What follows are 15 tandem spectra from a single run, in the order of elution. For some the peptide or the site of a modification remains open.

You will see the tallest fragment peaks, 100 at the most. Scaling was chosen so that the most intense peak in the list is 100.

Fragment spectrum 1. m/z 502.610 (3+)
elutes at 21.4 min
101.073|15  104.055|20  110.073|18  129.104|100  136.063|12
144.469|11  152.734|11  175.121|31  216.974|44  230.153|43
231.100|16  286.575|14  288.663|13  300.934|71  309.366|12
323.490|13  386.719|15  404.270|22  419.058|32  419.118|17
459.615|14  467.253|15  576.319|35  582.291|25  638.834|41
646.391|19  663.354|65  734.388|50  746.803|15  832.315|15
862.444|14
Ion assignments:
175.121  y1 +R
404.270  y3 +TK
576.319  y5 +GD
288.663  y5(2+)
663.354  y6 +S
734.388  y7 +A
862.444  y8 +Q
467.253  y9(2+) +A
582.291  y11(2+) +TE
638.834  y12(2+) +I
230.153  b2 +TK
386.719  b7(2+)
231.100  int. TE
101.073  Q immonium
Likeliest peptide: TKITEAQASGDTKR 0.99
Cleavages seen: 9 of 13
Stretches of unproven order: T1-K2, T4-E5, G10-D11, T12-K13

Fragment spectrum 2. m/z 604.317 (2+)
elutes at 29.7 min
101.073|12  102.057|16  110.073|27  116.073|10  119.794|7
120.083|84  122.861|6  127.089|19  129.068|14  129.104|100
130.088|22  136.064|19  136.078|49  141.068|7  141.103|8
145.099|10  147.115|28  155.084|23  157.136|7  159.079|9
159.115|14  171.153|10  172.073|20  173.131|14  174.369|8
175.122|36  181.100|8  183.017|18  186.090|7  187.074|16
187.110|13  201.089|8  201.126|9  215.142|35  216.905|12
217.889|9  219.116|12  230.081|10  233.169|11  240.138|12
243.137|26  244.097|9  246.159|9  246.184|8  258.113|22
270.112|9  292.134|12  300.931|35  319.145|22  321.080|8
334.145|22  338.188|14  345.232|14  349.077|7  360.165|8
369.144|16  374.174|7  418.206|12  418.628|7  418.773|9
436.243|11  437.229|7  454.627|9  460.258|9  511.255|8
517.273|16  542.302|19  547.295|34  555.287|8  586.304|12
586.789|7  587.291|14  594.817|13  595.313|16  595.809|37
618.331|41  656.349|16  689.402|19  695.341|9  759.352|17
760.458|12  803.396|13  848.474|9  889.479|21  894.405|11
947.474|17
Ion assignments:
175.122  y1 +R
246.159  y2 +A
345.232  y3 +V
460.258  y4 +D
689.402  y6 +TK
889.479  y8 +EA
547.295  y10(2+) +GF
172.073  b2 +NG
319.145  b3 +F
436.243  y8-18(2+)
595.313  parent-18(2+)
595.809  parent-17(2+)
102.057  E immonium
120.083  F immonium
Likeliest peptide: NGFEATKDVAR 0.80

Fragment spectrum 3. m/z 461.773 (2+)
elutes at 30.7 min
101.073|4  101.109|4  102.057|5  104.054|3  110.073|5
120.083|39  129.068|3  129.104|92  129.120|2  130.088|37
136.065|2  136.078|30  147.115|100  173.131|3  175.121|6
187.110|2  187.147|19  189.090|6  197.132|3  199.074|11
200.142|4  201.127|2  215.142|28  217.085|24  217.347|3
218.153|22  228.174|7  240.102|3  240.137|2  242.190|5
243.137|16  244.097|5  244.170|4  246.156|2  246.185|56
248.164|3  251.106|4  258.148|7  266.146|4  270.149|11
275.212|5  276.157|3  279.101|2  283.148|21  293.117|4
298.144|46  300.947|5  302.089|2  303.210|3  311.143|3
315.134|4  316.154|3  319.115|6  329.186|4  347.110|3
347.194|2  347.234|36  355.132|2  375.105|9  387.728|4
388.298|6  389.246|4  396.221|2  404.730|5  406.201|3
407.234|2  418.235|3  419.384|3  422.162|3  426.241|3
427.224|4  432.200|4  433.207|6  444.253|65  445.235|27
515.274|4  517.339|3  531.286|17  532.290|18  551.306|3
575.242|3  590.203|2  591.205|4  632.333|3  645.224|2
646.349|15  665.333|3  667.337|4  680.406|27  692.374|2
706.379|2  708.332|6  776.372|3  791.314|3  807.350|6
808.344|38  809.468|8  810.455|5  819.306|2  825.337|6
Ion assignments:
147.115  y1 +K
275.212  y2 +K
388.298  y3 +L
517.339  y4 +E
680.406  y5 +Y
243.137  b2 +IE
406.201  b3 +Y
129.104  y1-18
130.088  y1-17
396.221  y6-18(2+)
215.142  a2
422.162  int. EYE
101.109  K immonium
102.057  E immonium
136.078  Y immonium
Likeliest peptide: IEYELKK 0.45

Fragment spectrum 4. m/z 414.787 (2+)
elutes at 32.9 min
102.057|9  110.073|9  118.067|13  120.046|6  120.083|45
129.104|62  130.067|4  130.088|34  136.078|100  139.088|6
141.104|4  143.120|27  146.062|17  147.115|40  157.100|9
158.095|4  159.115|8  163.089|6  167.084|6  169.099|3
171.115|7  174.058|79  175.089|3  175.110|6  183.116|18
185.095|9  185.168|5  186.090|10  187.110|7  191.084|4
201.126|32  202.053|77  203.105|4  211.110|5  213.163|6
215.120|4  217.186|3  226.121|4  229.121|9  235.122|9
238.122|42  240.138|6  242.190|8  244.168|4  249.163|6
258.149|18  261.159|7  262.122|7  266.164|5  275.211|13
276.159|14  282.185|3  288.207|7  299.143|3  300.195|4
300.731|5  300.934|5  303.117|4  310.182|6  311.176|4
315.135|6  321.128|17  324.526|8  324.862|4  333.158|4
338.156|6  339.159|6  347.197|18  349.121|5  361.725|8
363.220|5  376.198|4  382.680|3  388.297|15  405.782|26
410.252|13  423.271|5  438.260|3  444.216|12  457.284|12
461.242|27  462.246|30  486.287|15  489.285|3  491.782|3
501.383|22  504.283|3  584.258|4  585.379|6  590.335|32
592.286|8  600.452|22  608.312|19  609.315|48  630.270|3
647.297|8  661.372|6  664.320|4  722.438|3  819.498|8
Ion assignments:
147.115  y1 +K
275.211  y2 +K
388.297  y3 +L
501.383  y4 +L
600.452  y5 +V
300.731  y5(2+)
229.121  b2 +EV
129.104  y1-18
130.088  y1-17
211.110  b2-18
310.182  b3-18
423.271  b4-18
102.057  a1
201.126  a2
300.195  a3
405.782  parent-18(2+)
Likeliest peptide: EVVLLKK 0.85
Cleavages seen: 5 of 6
Stretches of unproven order: E1-V2

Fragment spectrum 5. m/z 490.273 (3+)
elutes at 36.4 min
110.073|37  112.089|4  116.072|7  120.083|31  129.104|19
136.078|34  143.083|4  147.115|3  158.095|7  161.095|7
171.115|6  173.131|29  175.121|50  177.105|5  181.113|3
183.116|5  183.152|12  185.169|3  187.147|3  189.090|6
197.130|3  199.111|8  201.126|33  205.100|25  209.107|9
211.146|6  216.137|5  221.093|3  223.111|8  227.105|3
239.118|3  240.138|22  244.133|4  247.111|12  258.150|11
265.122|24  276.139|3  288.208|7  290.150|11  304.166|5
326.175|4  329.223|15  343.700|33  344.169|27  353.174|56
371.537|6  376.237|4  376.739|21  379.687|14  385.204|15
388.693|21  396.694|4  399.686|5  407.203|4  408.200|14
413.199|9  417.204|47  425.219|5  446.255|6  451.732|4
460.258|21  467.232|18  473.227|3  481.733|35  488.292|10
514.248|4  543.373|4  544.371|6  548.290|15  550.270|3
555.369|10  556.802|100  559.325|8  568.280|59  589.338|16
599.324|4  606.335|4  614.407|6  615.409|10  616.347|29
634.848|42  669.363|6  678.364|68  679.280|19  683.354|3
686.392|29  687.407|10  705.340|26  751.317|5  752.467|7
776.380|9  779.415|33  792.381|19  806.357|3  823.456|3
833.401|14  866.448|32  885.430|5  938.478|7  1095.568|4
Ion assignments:
175.121  y1 +R
290.150  y2 +D
451.732  y7(2+)
556.802  y9(2+) +PI
606.335  y10(2+) +V
634.848  y11(2+) +G
678.364  y12(2+) +S
201.126  b2 +IS
258.150  b3 +G
158.095  y1-17
885.430  y7-17
1095.568  y9-17
548.290  y9-17(2+)
669.363  y12-18(2+)
183.116  b2-18
240.138  b3-18
173.131  a2
244.133  int. SGV
514.248  int. NNRE
112.089  R-17 immonium
Likeliest peptide: ISGVPIVNNREDR 0.98
Cleavages seen: 7 of 12
Stretches of unproven order: P5-I6, V7-E11

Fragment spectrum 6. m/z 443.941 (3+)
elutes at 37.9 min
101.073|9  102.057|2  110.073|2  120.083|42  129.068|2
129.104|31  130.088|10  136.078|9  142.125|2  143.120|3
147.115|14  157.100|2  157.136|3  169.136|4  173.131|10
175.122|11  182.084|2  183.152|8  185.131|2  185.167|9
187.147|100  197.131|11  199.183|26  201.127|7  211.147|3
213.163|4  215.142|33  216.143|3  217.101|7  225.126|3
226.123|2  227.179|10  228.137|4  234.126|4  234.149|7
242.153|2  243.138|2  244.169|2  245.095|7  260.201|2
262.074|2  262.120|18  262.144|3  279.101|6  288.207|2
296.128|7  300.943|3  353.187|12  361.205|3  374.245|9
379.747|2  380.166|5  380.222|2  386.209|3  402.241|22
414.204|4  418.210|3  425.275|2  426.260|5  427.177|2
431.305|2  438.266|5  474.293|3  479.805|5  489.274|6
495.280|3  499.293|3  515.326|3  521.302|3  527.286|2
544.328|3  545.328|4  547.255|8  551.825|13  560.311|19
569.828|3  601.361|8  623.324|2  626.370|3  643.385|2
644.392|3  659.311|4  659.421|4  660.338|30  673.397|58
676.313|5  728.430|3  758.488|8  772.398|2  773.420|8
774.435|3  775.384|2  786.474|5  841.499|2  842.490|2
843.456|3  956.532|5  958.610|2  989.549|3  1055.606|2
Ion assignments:
147.115  y1 +K
262.144  y2 +D
474.293  y4 +VI
842.490  y7 +DRP
989.549  y8 +F
495.280  y8(2+)
551.825  y9(2+) +L
601.361  y10(2+) +V
129.104  y1-18
130.088  y1-17
211.147  b2-17
438.266  parent-17(3+)
120.083  F immonium
Likeliest peptide: KVLFDRPVIDK 0.85
Cleavages seen: 7 of 10
Stretches of unproven order: D5-P7, V8-I9
Further peaks fit a co-eluting peptide: TIIADGGIK [z=2] - b2 215.142, y2 260.201, y4 374.245, y5 489.274, y6 560.311, y7 673.397

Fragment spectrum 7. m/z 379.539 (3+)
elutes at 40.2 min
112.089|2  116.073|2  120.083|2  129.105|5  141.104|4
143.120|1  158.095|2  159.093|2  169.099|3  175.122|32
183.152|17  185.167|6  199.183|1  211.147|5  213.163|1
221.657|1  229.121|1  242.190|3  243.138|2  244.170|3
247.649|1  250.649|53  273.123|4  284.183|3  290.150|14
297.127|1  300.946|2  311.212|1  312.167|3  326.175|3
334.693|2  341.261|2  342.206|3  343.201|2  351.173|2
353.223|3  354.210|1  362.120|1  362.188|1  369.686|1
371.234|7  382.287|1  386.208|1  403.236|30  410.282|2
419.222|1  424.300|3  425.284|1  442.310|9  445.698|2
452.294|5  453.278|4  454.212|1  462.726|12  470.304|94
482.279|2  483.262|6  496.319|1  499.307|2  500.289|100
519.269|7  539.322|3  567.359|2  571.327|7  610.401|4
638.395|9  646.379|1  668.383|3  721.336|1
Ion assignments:
175.122  y1 +R
247.649  y3(2+) +YR
312.167  y4(2+) +E
369.686  y5(2+) +D
462.726  y6(2+) +W
519.269  y7(2+) +L
213.163  b2 +VL
158.095  y1-17
721.336  y5-17
454.212  y6-17(2+)
185.167  a2
112.089  R-17 immonium
159.093  W immonium
Likeliest peptide: VLWDEYRR 0.90
Cleavages seen: 6 of 7
Stretches of unproven order: Y6-R7
Further peaks fit a co-eluting peptide: KLEVPAPIDR [z=3] - b2 242.190, y2 290.150, b3 371.234, y3 403.236, b4 470.304, y4 500.289, b5 567.359, y5 571.327, b6 638.395, y6 668.383

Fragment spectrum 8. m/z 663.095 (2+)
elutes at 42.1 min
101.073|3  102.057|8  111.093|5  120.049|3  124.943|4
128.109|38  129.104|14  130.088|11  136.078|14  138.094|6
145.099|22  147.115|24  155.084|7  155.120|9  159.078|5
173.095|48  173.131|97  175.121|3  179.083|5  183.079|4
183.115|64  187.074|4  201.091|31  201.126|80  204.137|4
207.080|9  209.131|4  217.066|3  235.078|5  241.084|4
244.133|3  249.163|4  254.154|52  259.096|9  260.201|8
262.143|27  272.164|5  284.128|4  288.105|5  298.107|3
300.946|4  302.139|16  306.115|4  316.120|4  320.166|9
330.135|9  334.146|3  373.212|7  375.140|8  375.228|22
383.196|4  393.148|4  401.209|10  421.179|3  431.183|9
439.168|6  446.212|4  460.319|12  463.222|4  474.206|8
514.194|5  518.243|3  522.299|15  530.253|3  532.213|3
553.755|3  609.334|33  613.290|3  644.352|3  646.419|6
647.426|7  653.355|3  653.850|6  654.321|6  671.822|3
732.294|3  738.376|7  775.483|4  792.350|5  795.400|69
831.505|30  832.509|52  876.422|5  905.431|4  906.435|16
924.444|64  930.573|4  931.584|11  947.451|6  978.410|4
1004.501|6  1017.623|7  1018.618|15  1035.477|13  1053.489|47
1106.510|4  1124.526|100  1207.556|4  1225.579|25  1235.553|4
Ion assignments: none
Likeliest peptide: no reliable match

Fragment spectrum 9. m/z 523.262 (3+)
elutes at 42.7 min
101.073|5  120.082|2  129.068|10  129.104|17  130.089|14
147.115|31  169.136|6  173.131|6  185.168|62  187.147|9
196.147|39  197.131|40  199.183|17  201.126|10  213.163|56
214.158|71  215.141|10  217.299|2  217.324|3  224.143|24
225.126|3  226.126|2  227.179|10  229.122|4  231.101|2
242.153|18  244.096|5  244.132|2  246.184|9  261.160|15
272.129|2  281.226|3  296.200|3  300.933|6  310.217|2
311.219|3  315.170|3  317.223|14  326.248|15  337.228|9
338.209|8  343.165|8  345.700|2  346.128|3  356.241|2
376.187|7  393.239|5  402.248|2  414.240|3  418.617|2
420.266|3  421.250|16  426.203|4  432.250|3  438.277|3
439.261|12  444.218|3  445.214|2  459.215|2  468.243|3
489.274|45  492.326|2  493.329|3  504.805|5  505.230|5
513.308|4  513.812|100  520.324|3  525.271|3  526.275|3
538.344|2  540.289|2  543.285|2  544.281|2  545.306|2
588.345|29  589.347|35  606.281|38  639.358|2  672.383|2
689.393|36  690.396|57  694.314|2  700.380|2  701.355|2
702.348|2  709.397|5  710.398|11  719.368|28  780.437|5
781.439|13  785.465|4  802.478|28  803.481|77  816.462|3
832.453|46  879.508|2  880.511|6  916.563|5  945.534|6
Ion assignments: none
Likeliest peptide: unassigned

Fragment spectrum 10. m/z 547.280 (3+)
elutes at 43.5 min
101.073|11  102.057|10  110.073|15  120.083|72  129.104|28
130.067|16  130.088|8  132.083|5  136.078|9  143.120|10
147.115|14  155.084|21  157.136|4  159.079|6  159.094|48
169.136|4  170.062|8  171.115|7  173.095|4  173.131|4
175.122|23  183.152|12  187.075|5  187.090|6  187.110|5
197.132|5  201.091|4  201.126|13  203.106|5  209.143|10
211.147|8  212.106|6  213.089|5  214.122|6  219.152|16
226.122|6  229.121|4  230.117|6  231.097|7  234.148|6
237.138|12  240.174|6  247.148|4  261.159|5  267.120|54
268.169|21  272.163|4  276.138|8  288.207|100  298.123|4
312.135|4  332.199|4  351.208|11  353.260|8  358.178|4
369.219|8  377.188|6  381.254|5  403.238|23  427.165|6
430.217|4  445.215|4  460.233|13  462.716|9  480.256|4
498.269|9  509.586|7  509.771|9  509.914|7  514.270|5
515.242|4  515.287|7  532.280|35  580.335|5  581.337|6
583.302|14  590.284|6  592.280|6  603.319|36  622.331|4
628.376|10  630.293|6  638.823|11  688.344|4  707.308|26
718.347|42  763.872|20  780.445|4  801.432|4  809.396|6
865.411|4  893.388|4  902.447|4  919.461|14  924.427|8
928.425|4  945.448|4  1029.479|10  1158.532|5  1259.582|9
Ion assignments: none
Likeliest peptide: unidentified

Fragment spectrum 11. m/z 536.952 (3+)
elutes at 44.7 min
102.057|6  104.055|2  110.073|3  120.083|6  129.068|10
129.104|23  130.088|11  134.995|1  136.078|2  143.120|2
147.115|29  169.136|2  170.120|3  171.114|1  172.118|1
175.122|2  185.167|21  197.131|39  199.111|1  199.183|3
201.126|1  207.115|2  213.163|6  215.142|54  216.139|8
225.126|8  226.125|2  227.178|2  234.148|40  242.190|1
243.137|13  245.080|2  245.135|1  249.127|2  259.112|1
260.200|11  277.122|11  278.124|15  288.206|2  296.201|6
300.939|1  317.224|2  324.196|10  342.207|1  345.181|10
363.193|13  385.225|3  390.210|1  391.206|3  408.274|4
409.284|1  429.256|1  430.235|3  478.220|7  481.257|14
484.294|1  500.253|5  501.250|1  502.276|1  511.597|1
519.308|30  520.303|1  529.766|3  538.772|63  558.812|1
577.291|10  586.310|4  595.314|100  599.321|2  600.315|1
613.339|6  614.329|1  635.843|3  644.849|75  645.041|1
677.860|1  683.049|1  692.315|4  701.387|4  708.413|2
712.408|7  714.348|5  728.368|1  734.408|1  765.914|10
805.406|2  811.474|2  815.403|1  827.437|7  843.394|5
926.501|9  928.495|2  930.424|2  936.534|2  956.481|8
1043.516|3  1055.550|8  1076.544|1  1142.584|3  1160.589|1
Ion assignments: none
Likeliest peptide: no reliable match

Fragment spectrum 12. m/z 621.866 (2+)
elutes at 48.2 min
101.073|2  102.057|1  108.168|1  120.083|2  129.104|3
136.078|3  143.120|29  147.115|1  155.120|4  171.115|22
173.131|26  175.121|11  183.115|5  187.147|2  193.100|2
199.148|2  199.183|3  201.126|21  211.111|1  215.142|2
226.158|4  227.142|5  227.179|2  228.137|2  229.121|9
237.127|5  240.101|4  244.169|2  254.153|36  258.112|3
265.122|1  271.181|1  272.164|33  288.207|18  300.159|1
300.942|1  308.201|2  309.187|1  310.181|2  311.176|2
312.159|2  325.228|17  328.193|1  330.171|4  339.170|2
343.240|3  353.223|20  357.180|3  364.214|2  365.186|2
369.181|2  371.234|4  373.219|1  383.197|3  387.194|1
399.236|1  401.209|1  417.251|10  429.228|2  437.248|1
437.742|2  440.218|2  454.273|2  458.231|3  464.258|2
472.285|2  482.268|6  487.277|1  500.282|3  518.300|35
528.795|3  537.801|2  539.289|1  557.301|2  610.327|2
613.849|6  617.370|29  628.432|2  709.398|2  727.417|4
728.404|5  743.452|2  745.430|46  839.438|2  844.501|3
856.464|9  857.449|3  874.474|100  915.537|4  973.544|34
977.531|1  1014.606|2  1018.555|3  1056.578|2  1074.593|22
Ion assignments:
175.121  y1 +R
743.452  y7
844.501  y8 +T
915.537  y9 +A
1014.606  y10 +V
229.121  b2 +EV
328.193  b3 +V
500.282  b5 +AT
211.111  b2-18
310.181  b3-18
482.268  b5-18
102.057  a1
201.126  a2
472.285  a5
Likeliest peptide: EVVATDGLLVAR 0.70
Further peaks fit a co-eluting peptide: GLTVEQVTELR [z=2] - b2 171.115, b3 272.164, y2 288.207, b4 371.234, y3 417.251, y4 518.300, y5 617.370, y6 745.430, y7 874.474, y8 973.544, y9 1074.593

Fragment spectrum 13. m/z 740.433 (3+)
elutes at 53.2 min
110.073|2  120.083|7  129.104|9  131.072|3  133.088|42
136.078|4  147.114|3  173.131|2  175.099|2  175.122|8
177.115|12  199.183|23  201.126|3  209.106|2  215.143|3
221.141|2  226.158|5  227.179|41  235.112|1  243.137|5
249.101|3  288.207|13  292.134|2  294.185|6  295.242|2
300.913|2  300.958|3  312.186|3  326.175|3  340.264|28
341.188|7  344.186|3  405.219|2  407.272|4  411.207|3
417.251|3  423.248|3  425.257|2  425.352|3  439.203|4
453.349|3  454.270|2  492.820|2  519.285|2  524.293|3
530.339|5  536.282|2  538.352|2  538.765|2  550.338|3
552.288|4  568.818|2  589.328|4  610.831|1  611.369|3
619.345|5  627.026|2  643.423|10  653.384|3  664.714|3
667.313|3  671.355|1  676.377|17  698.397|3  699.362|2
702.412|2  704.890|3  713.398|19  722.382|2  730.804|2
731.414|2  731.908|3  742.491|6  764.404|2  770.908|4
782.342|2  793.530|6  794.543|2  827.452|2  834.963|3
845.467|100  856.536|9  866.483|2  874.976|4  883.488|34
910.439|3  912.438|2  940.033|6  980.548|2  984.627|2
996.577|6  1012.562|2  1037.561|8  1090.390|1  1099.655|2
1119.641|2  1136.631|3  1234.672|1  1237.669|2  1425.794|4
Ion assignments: none
Likeliest peptide: not identified

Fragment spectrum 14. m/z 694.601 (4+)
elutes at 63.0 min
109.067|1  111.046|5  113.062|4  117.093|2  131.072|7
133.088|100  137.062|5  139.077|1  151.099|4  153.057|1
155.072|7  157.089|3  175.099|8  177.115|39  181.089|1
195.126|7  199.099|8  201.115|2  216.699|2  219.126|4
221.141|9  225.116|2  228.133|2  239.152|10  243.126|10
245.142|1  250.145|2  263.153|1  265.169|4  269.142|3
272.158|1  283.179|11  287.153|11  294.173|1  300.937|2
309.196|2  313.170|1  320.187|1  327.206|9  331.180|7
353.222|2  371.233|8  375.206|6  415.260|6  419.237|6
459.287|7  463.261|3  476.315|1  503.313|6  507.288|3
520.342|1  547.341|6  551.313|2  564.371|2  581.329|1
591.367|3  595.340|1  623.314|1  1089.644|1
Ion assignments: none
Likeliest peptide: no reliable match

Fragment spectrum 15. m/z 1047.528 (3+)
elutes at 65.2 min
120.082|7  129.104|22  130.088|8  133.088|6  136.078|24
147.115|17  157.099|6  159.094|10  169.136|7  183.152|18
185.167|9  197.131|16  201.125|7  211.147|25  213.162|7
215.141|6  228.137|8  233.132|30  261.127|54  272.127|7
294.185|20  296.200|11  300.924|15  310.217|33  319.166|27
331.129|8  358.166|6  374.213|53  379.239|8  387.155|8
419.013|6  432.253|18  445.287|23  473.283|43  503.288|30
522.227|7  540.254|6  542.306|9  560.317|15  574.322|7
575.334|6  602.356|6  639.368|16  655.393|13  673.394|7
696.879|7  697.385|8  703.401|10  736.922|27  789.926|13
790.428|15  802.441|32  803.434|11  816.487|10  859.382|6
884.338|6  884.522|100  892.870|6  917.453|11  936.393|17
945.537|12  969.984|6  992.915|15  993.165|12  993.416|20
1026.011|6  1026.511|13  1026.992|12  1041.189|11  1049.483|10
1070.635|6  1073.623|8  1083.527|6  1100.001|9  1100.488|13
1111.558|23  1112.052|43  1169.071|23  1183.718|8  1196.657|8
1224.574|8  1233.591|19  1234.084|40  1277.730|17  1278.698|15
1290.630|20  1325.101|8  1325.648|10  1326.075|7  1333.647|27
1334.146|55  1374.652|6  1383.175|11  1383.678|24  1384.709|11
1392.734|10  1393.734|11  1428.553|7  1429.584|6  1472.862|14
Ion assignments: none
Likeliest peptide: unidentified
Seems to contain ions of: YPIVSIEDGLDENDWDGFKELTVALGDK [z=3] - b6 673.394, y7 703.401, y8 816.487, y10 1073.623, y13 1392.734

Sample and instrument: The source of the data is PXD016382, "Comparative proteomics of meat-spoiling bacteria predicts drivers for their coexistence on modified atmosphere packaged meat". Experimental condition: material: bacterial cells; medium: meat simulation medium; time: exponential growth phase. Digestion of the proteins employed trypsin. MS/MS on Q Exactive HF-X, fragmentation by HCD.